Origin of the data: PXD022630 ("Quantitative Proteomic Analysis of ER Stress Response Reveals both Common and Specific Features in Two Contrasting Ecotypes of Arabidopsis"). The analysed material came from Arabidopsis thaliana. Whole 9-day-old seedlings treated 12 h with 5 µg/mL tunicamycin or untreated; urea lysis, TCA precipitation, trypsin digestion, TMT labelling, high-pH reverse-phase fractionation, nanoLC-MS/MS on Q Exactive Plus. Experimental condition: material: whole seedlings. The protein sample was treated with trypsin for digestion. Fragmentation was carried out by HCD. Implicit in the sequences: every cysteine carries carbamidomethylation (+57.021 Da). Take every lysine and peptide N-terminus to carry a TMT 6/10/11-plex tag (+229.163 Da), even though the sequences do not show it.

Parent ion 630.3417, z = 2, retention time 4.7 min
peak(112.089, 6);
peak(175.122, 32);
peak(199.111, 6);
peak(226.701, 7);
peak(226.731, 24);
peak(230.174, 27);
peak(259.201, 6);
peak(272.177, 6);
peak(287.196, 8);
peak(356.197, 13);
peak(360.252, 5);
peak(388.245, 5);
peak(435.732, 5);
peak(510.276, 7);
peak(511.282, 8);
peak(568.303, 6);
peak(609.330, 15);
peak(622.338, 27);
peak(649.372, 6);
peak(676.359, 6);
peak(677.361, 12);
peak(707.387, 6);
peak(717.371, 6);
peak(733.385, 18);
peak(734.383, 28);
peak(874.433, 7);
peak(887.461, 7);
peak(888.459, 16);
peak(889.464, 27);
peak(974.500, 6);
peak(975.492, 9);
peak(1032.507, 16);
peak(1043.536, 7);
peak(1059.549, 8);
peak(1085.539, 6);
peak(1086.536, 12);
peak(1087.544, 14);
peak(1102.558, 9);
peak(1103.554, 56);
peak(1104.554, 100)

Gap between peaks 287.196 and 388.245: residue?
It works out to 101.049, which fits threonine (T) (residue mass 101.048).

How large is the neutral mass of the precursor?
1258.669 Da, the result of (m/z minus 1.00728) times 2.

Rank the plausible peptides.
GTGSGSGPGPTR
Probability correct: 99%

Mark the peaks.
y1+ 175.12
b1+ 287.20
b2+ 388.25
b6+ 676.36
b7+ 733.39
b9+ 887.46
y3-NH3+ 356.20
y5-NH3+ 510.28
a1+ 259.20
a2+ 360.25
R-NH3 immonium 112.09
intact tag 230.17

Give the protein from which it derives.
THO complex subunit 4A (ALY1, Q8L773), residues 28 to 39; number of other genes with the same peptide: 1.

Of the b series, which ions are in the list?
b1, b2, b6, b7 and b9.

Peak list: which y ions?
y1.

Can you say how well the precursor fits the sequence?
The expected m/z is 630.3307, making the error +17.4 ppm.